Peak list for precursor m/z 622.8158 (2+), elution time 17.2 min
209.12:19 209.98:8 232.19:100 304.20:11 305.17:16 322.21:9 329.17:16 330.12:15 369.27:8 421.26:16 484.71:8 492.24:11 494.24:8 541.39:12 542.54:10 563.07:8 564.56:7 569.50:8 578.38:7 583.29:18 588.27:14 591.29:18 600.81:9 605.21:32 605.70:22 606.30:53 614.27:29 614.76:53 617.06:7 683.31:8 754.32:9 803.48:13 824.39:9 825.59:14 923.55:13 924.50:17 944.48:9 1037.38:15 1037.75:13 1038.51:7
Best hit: HAIVAAASTM(ox)EK
Confidence in the match: fairly high
Molecular formula: C52H89N15O18S
Calculated mass: 1243.6231 Da
Bonds covered: 4 of 11
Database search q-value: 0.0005
Protein: Large ribosomal subunit protein uL18c (AB1Y20_009678, A0AB34K4W4)
Residues: 75-86
Organism: Prymnesium parvum
Observed mass: 1243.617 Da
Explained peaks:
209.12 19 b_2
209.98 8 none
232.19 100 none
304.20 11 b_3-H2O
305.17 16 b_3-NH3
322.21 9 b_3
329.17 16 none
330.12 15 none
369.27 8 none
421.26 16 b_4
484.71 8 none
492.24 11 b_5
494.24 8 none
541.39 12 none
542.54 10 none
563.07 8 none
564.56 7 none
569.50 8 none
578.38 7 none
583.29 18 none
588.27 14 none
591.29 18 none
600.81 9 none
605.21 32 none
605.70 22 none
606.30 53 none
614.27 29 none
614.76 53 precursor-NH3++
617.06 7 none
683.31 8 none
754.32 9 none
803.48 13 none
824.39 9 y_8
825.59 14 none
923.55 13 y_9
924.50 17 none
944.48 9 none
1037.38 15 none
1037.75 13 none
1038.51 7 none

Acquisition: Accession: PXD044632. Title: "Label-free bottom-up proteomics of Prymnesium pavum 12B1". The biological material was derived from Prymnesium parvum. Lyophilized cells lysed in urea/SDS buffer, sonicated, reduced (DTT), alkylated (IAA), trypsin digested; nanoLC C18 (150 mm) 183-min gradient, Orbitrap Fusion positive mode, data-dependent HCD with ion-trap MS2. Sample details: strain: 12B1; material: lyophilized cell pellet; extract: tryptic peptides (urea/SDS lysate). Protease for the digest: trypsin. Setup: Orbitrap Fusion, CID. Fragment masses are of low resolution, good to about 0.5 m/z.